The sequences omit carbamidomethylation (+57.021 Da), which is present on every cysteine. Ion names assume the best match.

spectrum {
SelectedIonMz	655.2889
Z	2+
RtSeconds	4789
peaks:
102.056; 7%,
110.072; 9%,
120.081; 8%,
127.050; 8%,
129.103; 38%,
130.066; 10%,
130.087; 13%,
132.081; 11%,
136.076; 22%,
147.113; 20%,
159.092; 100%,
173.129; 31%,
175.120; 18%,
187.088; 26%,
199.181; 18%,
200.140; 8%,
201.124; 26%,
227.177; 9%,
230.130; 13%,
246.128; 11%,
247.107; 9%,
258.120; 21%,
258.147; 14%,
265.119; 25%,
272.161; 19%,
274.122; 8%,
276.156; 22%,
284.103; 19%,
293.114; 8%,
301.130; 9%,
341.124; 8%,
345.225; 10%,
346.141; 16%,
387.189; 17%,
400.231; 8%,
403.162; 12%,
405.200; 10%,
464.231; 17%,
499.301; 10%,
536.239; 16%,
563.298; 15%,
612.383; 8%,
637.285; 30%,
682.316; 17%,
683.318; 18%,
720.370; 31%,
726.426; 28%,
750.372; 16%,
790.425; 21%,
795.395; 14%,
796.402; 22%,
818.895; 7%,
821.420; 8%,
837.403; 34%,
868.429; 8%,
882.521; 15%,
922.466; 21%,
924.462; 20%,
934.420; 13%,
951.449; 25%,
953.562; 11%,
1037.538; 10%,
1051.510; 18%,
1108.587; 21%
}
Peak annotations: y1 at 147.113, y2 at 276.156, y3 at 405.200, y4 at 536.239, y5 at 637.285, y6 at 750.372, y7 at 837.403, y8 at 951.449, y1-18 at 129.103, y1-17 at 130.087, y2-18 at 258.147, y3-18 at 387.189, y8-17 at 934.420, b3-18 at 341.124, imm. E at 102.056, imm. W at 159.092
ID: GDWNSLTMEEK, very strong, 99%
Modified residues: none
Molecular formula: C55H84N14O21S
Theoretical neutral mass: 1308.5656 Da
Explained intensity: 34%
Bond coverage: 8 of 10
From protein: Cytochrome c oxidase subunit 4 (DPMN_175870, A0A9D4E7E2)
Location: 105-115
Measured neutral mass: 1308.563 Da
Order not shown by the fragments: G1-W3
Probable second peptide in the scan: AWETTPYDVAR, 2+, precursor 654.81. Ions: y1 at 175.120, y3 at 345.225, y6 at 720.370, y7 at 821.420, y8 at 922.466, y9 at 1051.510

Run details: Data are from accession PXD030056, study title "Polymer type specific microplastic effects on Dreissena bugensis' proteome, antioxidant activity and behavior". In terms of species, the sample is from Dreissena rostriformis bugensis. Sample details: material: digestive gland. Proteins were proteolysed with trypsin. Instrument: Q Exactive HF-X.